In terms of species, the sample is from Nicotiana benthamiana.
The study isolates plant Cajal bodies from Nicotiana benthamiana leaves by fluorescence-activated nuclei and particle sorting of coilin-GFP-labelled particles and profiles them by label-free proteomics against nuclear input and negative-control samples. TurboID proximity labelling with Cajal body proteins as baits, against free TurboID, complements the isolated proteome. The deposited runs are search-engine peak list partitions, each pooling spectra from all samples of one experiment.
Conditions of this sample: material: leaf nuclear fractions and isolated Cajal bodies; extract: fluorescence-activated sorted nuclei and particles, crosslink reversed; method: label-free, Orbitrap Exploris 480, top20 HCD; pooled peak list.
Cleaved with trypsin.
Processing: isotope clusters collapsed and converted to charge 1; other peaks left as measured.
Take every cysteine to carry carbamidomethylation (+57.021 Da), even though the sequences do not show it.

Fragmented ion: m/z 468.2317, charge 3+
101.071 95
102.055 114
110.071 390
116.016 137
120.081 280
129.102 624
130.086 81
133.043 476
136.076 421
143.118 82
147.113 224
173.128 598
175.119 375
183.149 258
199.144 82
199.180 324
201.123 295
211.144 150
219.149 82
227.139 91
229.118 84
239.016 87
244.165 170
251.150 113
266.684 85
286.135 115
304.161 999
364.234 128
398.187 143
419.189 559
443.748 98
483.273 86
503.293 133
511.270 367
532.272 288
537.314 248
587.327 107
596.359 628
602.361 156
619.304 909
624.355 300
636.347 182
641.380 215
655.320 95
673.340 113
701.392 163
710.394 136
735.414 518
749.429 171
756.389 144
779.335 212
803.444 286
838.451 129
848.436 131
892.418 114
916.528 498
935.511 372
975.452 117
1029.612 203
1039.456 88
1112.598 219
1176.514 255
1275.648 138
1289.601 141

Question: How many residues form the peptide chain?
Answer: The peptide has 11 residues.

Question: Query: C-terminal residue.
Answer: Arginine, written R.

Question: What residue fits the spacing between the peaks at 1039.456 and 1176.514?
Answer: The step is 137.058; histidine (H) has residue mass 137.059 and matches it.

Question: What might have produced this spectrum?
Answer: IIHM[Oxidation]ICSLDER
Conf.: 0.99

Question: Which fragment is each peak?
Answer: 102.055: E immonium | 110.071: H immonium | 133.043: C(cam) immonium | 175.119: y1 | 199.180: a2 | 304.161: y2 | 364.234: b3 | 398.187: int(IHM[Oxidation]) | 419.189: y3 | 483.273: a4 | 511.270: b4 | 532.272: y4 | 596.359: a5 | 619.304: y5 | 624.355: b5 | 779.335: y6 | 892.418: y7 | 975.452: y8-CH4SO | 1039.456: y8 | 1176.514: y9 | 1289.601: y10

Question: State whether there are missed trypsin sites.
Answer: No, none.

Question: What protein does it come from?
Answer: Poly(A) RNA polymerase cid11-like isoform X1 (LOC104246336, A0A1U7Y8J6, Nicotiana sylvestris), residues 175 to 185 (not unique: other genes encoding it, 3).